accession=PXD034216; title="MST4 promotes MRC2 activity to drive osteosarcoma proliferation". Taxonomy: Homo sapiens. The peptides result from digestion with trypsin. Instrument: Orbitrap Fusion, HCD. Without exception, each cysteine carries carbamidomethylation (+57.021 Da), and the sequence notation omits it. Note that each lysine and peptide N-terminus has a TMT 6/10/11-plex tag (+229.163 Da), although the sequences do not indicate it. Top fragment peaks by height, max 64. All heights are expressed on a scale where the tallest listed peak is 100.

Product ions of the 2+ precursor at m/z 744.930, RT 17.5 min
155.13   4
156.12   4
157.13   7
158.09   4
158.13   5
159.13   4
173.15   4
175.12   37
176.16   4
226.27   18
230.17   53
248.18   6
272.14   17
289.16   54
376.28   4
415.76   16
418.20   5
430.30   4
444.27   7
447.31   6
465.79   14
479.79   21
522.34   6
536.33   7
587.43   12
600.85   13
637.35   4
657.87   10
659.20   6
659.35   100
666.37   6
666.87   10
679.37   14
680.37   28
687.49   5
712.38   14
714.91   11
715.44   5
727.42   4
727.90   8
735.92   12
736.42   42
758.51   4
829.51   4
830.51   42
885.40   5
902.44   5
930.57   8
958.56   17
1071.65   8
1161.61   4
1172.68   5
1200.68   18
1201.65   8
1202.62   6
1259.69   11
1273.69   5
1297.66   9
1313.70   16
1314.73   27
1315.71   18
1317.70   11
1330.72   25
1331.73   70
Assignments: [(175.12, "y1"), (289.16, "y2"), (418.20, "y3"), (659.35, "y6"), (902.44, "y8"), (587.43, "b1"), (830.51, "b3"), (444.27, "b4++"), (958.56, "b5"), (479.79, "b5++"), (1071.65, "b6"), (536.33, "b6++"), (1200.68, "b7"), (600.85, "b7++"), (1314.73, "b8"), (657.87, "b8++"), (158.09, "y1-NH3"), (272.14, "y2-NH3"), (885.40, "y8-NH3"), (687.49, "a2"), (930.57, "a5"), (735.92, "precursor-H2O++"), (736.42, "precursor-NH3++"), (230.17, "tag ion")]
Call: KQDGAIENR [0.99]
Matched intensity: 56%; Bonds covered: 7 of 8; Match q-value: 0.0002; Protein match: Plasma membrane calcium-transporting ATPase 1 (ATP2B1, P20020); Protein's organism: Homo sapiens; Neutral mass: 1487.845 Da